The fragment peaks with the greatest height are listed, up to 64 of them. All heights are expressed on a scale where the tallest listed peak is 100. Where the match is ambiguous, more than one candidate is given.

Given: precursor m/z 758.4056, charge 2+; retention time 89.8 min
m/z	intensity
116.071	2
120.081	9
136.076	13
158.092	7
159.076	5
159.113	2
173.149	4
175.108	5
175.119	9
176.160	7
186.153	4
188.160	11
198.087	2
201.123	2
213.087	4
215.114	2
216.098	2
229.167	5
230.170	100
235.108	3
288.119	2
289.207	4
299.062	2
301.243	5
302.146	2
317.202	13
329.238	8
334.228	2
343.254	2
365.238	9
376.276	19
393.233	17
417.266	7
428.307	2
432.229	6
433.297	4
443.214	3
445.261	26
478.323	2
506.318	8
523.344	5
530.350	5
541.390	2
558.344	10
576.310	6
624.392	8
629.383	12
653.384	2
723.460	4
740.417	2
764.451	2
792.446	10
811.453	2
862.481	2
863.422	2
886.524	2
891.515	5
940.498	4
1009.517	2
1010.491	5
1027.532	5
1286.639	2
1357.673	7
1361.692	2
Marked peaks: y1 at 175.119; y5 at 576.310; y8 at 863.422; y9 at 1010.491; b1 at 393.233; b2 at 506.318; b3 at 653.384; b4 at 740.417; b5 at 811.453; b6 at 940.498; b7 at 1027.532; y1-NH3 at 158.092; b7-H2O at 1009.517; a1 at 365.238; a2 at 478.323; internal SAE at 288.119; imm. F at 120.081; imm. Y at 136.076; whole tag at 230.170
Best hit: [TMT6plex]-YLFSAESVSQR (very strong)
Modifications: a TMT 6/10/11-plex tag on the N-terminus | Theoretical neutral mass: 1514.7932 Da | Precursor error: +2.3 ppm | Intensity explained: 46%

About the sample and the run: The peptides come from proteins digested with trypsin. Run on Q Exactive, fragmented with HCD.